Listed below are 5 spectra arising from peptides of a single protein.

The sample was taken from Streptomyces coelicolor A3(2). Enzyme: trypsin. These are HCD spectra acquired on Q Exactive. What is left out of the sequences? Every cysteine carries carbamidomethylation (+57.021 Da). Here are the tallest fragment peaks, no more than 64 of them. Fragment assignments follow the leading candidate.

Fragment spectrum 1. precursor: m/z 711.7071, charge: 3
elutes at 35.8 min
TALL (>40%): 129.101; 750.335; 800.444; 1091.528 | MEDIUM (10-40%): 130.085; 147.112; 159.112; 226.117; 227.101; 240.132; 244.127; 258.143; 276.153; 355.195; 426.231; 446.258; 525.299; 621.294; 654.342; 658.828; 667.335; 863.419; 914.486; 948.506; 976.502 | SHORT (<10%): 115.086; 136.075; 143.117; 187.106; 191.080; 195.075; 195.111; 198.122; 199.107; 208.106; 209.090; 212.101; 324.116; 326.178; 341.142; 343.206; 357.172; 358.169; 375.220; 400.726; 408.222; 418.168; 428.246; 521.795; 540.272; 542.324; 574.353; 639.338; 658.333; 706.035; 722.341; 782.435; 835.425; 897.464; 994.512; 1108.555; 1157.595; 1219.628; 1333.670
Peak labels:
- y1-H2O, 129.101
- y1-NH3, 130.085
- Imm-Y, 136.075
- y1, 147.112
- a2, 159.112
- b2, 187.106
- internal PE-CO, 199.107
- internal PE-H2O, 209.090
- internal NP, 212.101
- internal PE, 227.101
- internal DK, 244.127
- y2-H2O, 258.143
- y2, 276.153
- b3-NH3, 326.178
- internal NPE, 341.142
- b3, 343.206
- internal PEK, 355.195
- internal DKN, 358.169
- y3, 375.220
- y7++, 400.726
- internal PEKA, 426.231
- y4-H2O, 428.246
- y4, 446.258
- y9++, 521.795
- internal PEKAV, 525.299
- y5, 574.353
- b5, 621.294
- internal PEKAVE, 654.342
- b11-H2O++, 658.333
- b11-NH3++, 658.828
- b11++, 667.335
- precursor-NH3+++, 706.035
- a6, 722.341
- b6, 750.335
- y7-H2O, 782.435
- y7, 800.444
- b14-H2O++, 835.425
- b7, 863.419
- y8-NH3, 897.464
- y8, 914.486
- a8, 948.506
- b8, 976.502
- b9, 1091.528
- b10, 1219.628
- b11, 1333.670
Ranked matches:
#1 SVRYDELLDKNPEKAVEK 99%

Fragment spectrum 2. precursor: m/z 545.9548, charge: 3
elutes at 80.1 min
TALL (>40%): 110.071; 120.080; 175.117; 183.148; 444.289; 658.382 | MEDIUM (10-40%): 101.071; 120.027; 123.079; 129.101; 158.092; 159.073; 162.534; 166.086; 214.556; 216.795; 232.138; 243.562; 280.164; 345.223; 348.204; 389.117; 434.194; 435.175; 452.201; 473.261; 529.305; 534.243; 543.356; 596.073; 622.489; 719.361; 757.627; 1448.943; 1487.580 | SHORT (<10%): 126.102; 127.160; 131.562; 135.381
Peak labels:
- a1, 101.071
- Imm-H, 110.071
- y1-NH3, 158.092
- y1, 175.117
- y2, 232.138
- y3, 345.223
- b3-H2O, 434.194
- b3-NH3, 435.175
- y4, 444.289
- b3, 452.201
- b4-NH3, 534.243
- y5, 543.356
- y6, 658.382
Ranked matches:
#1 QWHVIDAQDVVLGR 99%

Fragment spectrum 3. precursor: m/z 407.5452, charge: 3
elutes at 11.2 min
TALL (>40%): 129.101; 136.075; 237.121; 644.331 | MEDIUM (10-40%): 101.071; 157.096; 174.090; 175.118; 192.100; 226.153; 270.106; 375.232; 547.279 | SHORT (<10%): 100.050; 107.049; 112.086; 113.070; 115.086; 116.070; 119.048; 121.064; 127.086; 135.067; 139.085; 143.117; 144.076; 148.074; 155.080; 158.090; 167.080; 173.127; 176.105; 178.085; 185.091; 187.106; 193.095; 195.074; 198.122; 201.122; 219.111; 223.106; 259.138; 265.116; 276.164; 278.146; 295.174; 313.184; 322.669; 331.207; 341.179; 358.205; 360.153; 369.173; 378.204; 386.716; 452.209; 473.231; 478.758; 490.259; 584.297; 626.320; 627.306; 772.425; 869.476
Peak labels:
- Imm-R-NH3, 112.086
- internal PG-CO, 127.086
- Imm-Y, 136.075
- internal PG, 155.080
- internal SP-CO, 157.096
- y1-NH3, 158.090
- internal SP-H2O, 167.080
- internal VT-CO, 173.127
- y1, 175.118
- internal SP, 185.091
- internal VT, 201.122
- internal PK, 226.153
- a2, 237.121
- y2-NH3, 259.138
- b2, 265.116
- internal PGD, 270.106
- y2, 276.164
- internal SPK-H2O, 295.174
- internal SPK, 313.184
- y6++, 322.669
- y3-NH3, 358.205
- internal PGDV, 369.173
- y3, 375.232
- y7-NH3++, 378.204
- y7++, 386.716
- b9++, 473.231
- y9++, 478.758
- y4, 490.259
- y5, 547.279
- y6-H2O, 626.320
- y6-NH3, 627.306
- y6, 644.331
- y7, 772.425
- y8, 869.476
Ranked matches:
#1 TYSPKPGDVTR 99%

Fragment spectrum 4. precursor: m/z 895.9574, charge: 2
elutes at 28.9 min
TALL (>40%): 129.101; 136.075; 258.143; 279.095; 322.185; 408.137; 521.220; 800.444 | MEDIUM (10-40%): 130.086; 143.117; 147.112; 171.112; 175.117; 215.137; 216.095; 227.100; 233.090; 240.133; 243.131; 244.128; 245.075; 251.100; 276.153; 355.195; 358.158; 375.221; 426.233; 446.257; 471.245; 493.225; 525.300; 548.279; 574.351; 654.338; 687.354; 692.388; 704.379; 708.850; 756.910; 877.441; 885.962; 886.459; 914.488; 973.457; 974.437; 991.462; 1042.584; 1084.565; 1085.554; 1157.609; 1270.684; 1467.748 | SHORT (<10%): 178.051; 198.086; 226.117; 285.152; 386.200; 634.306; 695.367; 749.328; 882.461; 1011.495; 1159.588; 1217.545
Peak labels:
- y1-H2O, 129.101
- y1-NH3, 130.086
- Imm-Y, 136.075
- y1, 147.112
- internal EL-CO, 215.137
- internal PE, 227.100
- internal EL, 243.131
- internal DK, 244.128
- internal DE, 245.075
- a2, 251.100
- y2-H2O, 258.143
- y2, 276.153
- b2, 279.095
- internal PEK, 355.195
- internal DEL, 358.158
- y3, 375.221
- b3, 408.137
- internal PEKA, 426.233
- y4, 446.257
- internal DELL, 471.245
- a4, 493.225
- b4, 521.220
- internal PEKAV, 525.300
- y5, 574.351
- b5, 634.306
- internal PEKAVE, 654.338
- y12++, 692.388
- b12++, 708.850
- b6, 749.328
- y13++, 756.910
- y7, 800.444
- y8, 914.488
- b8-H2O, 973.457
- b8-NH3, 974.437
- b8, 991.462
- y9, 1042.584
- y10, 1157.609
- y11, 1270.684
Ranked matches:
#1 YDELLDKNPEKAVEK 99%
Likely also present: GINTQVVKEDRPEFR [z=2] - b2 171.112, y1 175.117, b3 285.152, y2 322.185, b4 386.200, y4 548.279, y5 704.379

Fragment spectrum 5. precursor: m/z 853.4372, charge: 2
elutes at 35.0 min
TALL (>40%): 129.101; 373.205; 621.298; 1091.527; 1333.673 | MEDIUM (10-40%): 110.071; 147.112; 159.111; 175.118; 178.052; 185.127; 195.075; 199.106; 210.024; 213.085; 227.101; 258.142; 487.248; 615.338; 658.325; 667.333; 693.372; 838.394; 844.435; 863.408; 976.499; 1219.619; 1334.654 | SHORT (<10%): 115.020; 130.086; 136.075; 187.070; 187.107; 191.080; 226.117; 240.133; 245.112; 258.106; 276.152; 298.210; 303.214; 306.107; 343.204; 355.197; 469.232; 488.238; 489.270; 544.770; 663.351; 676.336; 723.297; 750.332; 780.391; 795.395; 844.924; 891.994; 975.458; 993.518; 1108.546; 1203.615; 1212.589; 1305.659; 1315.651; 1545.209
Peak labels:
- y1-H2O, 129.101
- y1-NH3, 130.086
- Imm-Y, 136.075
- y1, 147.112
- a2, 159.111
- b2, 187.107
- internal PE-CO, 199.106
- internal PE, 227.101
- y2-H2O, 258.142
- y2, 276.152
- b3, 343.204
- y3-H2O, 355.197
- y3, 373.205
- y4-H2O, 469.232
- y4, 487.248
- y5, 615.338
- b5, 621.298
- b11-H2O++, 658.325
- b11++, 667.333
- b6, 750.332
- b13++, 780.391
- precursor-H2O++, 844.435
- precursor-NH3++, 844.924
- b7, 863.408
- b8, 976.499
- b9, 1091.527
- b10, 1219.619
- b11-H2O, 1315.651
- b11, 1333.673
Ranked matches:
#1 SVRYDELLDKNPEK 99%

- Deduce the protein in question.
  Large ribosomal subunit protein uL13 (rplM, Q53874).

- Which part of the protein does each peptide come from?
  TYSPKPGDVTR (3-13), QWHVIDAQDVVLGR (14-27), SVRYDELLDKNPEK (86-99), SVRYDELLDKNPEKAVEK (86-103), YDELLDKNPEKAVEK (89-103).

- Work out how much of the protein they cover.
  Coverage: 43 of 147 residues, 29%.